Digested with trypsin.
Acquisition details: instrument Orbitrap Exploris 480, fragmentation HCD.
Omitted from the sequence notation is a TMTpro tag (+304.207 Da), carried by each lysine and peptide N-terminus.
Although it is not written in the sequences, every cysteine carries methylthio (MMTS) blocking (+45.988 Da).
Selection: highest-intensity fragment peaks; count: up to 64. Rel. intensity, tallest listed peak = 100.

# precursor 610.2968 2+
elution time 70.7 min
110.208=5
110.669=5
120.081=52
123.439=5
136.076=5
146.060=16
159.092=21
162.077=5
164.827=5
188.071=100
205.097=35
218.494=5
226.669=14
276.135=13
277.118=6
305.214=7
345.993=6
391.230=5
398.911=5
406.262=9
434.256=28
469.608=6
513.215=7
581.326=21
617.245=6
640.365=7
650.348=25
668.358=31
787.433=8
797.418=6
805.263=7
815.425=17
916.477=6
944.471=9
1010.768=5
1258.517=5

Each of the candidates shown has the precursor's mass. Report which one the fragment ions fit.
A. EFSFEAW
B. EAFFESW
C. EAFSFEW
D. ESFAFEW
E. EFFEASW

Option A: EFSFEAW.

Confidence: 0.99
Assignments: imm. F (120.081), y1 (205.097), b3 (668.358), b1 (434.256), b3-H2O (650.348), b2 (581.326), imm. W (159.092), b4 (815.425), y2 (276.135), b5 (944.471), a1 (406.262), a4 (787.433), a3 (640.365), intact tag (305.214), a5 (916.477), b4-H2O (797.418), int. FE (277.118)